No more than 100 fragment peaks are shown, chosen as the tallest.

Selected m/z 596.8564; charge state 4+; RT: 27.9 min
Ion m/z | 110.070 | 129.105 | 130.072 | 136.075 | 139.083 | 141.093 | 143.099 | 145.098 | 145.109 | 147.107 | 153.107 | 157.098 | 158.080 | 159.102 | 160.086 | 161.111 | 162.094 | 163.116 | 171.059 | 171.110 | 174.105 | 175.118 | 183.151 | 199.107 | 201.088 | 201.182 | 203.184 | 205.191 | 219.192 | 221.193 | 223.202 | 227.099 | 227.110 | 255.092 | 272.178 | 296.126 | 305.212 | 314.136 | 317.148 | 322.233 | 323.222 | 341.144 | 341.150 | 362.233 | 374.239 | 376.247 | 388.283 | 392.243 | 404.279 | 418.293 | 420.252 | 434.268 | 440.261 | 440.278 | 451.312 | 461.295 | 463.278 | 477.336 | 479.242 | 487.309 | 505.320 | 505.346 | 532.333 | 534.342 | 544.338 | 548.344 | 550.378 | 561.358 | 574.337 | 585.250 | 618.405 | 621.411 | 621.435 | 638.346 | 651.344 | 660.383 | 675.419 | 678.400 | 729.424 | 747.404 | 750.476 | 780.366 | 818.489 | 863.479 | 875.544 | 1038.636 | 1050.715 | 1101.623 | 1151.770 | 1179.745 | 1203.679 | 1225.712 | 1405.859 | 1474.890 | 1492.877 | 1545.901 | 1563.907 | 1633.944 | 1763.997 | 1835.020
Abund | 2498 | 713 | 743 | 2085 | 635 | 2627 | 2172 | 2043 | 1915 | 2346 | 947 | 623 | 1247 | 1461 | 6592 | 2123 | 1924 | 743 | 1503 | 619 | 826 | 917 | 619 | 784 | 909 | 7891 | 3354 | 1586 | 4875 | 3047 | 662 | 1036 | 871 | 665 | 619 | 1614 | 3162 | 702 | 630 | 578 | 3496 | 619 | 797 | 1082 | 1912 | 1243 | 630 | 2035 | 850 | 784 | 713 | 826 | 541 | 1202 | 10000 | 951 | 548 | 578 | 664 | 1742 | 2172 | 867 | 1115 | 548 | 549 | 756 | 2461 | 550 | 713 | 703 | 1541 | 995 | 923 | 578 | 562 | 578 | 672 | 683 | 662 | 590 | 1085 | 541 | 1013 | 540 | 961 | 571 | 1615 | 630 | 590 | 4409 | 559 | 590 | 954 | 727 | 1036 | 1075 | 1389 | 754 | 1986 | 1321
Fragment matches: 305.212 tag ion, 392.243 b1, 451.312 y1, 477.336 a2, 487.309 b2-18, 505.320 b2, 550.378 y2, 585.250 int(PESAAE), 618.405 b3, 621.435 y3, 750.476 y4, 1050.715 b4, 1179.745 b5, 1405.859 b7, 1474.890 b8-18, 1492.877 b8, 1545.901 b9-18, 1563.907 b9, 1763.997 b11, 1835.020 b12
Suggested sequence: (+304.21)-SIIK(+304.21)EPESAAEAVK(+304.21) 99%
Mods: an iTRAQ 8-plex tag on the N-terminus, an iTRAQ 8-plex tag on K4 and an iTRAQ 8-plex tag on K14
Molecular formula: C85[13C]21H182N25[15N]3O32
Calculated mass: 2383.4091 Da
Error: -5.3 ppm
Intensity explained: 29%
Neutral mass: 2383.396 Da

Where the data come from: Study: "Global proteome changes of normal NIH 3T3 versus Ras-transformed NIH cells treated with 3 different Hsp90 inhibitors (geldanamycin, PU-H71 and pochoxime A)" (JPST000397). The analysed material came from Mus musculus. Sample conditions: material: cultured fibroblast cells; time: 24 h treatment; medium: DMEM with 10% fetal bovine serum; mixed in run: normal NIH-3T3 and Ras-transformed NIH-3T3 cells treated with vehicle (DMSO), geldanamycin, PU-H71 or pochoxime A. enzyme=trypsin. MS/MS acquired on TripleTOF 5600.